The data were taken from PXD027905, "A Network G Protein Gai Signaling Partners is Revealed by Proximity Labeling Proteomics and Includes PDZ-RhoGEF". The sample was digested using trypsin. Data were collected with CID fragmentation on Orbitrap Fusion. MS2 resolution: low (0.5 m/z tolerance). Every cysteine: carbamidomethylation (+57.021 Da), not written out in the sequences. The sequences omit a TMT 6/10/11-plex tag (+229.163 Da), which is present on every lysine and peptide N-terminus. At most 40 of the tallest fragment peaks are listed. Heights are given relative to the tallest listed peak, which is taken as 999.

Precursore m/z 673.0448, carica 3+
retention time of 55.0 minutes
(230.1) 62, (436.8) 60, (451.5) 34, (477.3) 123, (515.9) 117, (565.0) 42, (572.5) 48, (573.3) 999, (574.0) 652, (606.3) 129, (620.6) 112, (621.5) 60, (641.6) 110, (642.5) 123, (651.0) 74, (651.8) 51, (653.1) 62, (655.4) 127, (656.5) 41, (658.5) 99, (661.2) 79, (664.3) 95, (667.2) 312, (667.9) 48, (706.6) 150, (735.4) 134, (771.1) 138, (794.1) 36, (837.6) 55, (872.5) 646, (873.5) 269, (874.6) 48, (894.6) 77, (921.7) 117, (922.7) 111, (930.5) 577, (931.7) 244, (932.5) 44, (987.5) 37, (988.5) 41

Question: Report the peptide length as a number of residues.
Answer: Length: 11 residues.

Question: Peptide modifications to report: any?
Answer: No modification to report.

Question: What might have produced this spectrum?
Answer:
  NSLKEDHEETK (near certain, 99%)

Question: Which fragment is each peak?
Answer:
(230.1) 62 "unassigned", (436.8) 60 "y5++", (451.5) 34 "b4++", (477.3) 123 "y2", (515.9) 117 "b5++", (565.0) 42 "unassigned", (572.5) 48 "unassigned", (573.3) 999 "b6++", (574.0) 652 "unassigned", (606.3) 129 "y3", (620.6) 112 "unassigned", (621.5) 60 "unassigned", (641.6) 110 "b7++", (642.5) 123 "unassigned", (651.0) 74 "unassigned", (651.8) 51 "unassigned", (653.1) 62 "unassigned", (655.4) 127 "unassigned", (656.5) 41 "unassigned", (658.5) 99 "unassigned", (661.2) 79 "unassigned", (664.3) 95 "unassigned", (667.2) 312 "precursor-H2O+++", (667.9) 48 "unassigned", (706.6) 150 "b8++", (735.4) 134 "y4", (771.1) 138 "b9++", (794.1) 36 "y9++", (837.6) 55 "y10++", (872.5) 646 "y5", (873.5) 269 "y5 13C", (874.6) 48 "unassigned", (894.6) 77 "unassigned", (921.7) 117 "unassigned", (922.7) 111 "unassigned", (930.5) 577 "unassigned", (931.7) 244 "unassigned", (932.5) 44 "unassigned", (987.5) 37 "y6", (988.5) 41 "unassigned"

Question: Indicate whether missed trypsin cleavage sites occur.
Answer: 1 missed, following K4.